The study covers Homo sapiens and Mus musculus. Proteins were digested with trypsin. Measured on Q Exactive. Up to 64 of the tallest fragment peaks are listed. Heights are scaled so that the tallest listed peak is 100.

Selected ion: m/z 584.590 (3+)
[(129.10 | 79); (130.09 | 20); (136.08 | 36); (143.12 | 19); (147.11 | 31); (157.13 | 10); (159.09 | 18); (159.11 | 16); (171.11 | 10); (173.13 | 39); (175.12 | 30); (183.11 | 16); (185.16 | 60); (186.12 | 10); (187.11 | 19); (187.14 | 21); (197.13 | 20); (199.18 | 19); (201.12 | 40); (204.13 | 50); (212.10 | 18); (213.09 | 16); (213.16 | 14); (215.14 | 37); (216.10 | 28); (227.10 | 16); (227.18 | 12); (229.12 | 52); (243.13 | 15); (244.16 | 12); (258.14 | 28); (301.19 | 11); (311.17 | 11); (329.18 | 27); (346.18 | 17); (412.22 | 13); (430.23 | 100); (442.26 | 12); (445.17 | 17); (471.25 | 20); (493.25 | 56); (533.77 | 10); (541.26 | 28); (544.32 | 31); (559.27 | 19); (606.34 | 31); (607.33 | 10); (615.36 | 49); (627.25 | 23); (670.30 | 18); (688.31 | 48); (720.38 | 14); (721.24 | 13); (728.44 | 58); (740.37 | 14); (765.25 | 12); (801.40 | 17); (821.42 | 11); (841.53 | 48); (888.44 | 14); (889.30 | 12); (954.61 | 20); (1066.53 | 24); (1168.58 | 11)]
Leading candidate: IDVTAPDVSIEEPEGK + an iron(III) ion in place of three protons (+52.911 Da) (site open) (90%)
Protein: Neuroblast differentiation-associated protein AHNAK (AHNAK, Q09666)
Position in protein: 785-800
Precursor neutral mass: 1750.748 Da
Assigned peaks: 129.10 is y1-H2O, 130.09 is y1-NH3, 147.11 is y1, 186.12 is y2-H2O, 187.11 is y2-NH3, 201.12 is a2, 204.13 is y2, 229.12 is b2, 412.22 is y4-H2O, 430.23 is y4, 541.26 is y5-H2O, 559.27 is y5, 670.30 is y6-H2O, 688.31 is y6, 765.25 is b7, 801.40 is y7, 888.44 is y8